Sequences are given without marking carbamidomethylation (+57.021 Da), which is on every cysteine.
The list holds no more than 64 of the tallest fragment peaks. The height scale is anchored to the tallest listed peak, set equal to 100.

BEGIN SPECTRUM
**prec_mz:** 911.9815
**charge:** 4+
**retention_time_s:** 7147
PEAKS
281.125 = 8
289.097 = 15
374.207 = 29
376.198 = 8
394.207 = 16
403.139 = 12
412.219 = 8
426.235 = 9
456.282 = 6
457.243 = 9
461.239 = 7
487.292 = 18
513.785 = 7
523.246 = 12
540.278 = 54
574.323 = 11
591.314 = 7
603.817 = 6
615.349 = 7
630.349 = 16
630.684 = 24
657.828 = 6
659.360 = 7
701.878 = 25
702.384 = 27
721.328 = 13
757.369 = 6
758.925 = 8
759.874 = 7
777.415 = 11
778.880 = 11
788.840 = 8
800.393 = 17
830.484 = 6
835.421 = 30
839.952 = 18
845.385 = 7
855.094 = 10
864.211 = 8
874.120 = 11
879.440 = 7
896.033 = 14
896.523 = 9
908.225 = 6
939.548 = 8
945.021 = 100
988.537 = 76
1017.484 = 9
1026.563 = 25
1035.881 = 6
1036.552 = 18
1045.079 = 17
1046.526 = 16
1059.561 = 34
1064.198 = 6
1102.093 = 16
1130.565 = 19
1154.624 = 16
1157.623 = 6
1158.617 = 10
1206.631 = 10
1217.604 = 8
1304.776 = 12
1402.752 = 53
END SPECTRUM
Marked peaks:
721.328,y(6)
1059.561,y(9) +PIK
1206.631,y(10) +F
603.817,y(10)++
1402.752,y(12) +PV
701.878,y(12)++
839.952,y(14)++ +YL
945.021,y(16)++ +PI
630.349,y(16)+++
988.537,y(17)++ +S
659.360,y(17)+++
1045.079,y(18)++ +L
1102.093,y(19)++ +N
1035.881,y(26)+++
412.219,b(4)
540.278,b(5) +Q
800.393,b(7) +PY
1026.563,b(9) +LL
1154.624,b(10) +Q
1304.776,y(12)-H3PO4
896.033,y(16)-H3PO4++
939.548,y(17)-H3PO4++
1157.623,y(20)-NH3++
281.125,b(3)-H2O
394.207,b(4)-H2O
523.246,b(5)-NH3
289.097,internal QC
374.207,internal PYL
403.139,internal CQN
426.235,internal PSLQ
461.239,internal SPIY
487.292,internal PYLL
615.349,internal PYLLQ
630.684,y(16)+++ iso1
702.384,y(12)++ iso1
Top hit: NPSLQPYLLQCQNLSPIYLPVFPIKPVNS(ph)PK
Assignment confidence: 0.90
Mods: phosphorylation on S29
Formula: C167H263N40O47PS
Calculated mass: 3643.8878 Da
Precursor error: +2.5 ppm
Cleavages seen: 14 of 30
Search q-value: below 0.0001
Observed mass: 3643.897 Da
Order taken from the database: N1-L4, P6-Y7, C11-Q12, P16-I17, Y18-L19, P20-V21, P23-K25, P26-K31

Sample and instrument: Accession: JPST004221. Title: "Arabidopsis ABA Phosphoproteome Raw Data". The sample material stems from Arabidopsis thaliana. Digestion of the proteins employed trypsin. Data were collected with HCD fragmentation on Q Exactive.